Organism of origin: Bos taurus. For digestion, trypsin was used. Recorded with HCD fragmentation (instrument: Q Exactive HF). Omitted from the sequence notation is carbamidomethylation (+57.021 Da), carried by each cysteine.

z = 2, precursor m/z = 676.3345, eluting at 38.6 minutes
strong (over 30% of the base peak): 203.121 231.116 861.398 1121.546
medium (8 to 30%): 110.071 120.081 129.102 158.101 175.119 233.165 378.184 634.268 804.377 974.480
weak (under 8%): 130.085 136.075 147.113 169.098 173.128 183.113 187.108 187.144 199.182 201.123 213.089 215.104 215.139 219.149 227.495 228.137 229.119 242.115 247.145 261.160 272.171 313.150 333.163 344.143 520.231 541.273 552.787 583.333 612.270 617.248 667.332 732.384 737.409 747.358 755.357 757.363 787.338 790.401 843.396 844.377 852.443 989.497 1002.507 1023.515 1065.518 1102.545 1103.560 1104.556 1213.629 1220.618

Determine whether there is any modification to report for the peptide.
Modifications to report: none.

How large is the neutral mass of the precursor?
The neutral mass is 1350.654 Da, from (m/z − 1.00728) × 2.

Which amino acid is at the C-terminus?
Arginine (R)

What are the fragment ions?
  175.119 y1
  520.231 y4
  634.268 y5
  747.358 y6
  804.377 y7
  861.398 y8
  974.480 y9
  1121.546 y10
  1220.618 y11
  231.116 b2
  378.184 b3
  617.248 y5-NH3
  844.377 y8-NH3
  203.121 a2
  667.332 precursor-H2O 2+
  219.149 VF-CO internal
  233.165 FI-CO internal
  247.145 VF internal
  261.160 FI internal
  120.081 Imm-F

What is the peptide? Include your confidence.
  MVFIGGINCANR | secure, 99%

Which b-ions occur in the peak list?
b2 and b3.

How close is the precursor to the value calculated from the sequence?
The calculated m/z is 676.3341, so the error is +0.6 ppm.

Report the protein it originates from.
glucuronosyltransferase (UGT1A6, A0AAA9T4Q6), residues 293 to 304.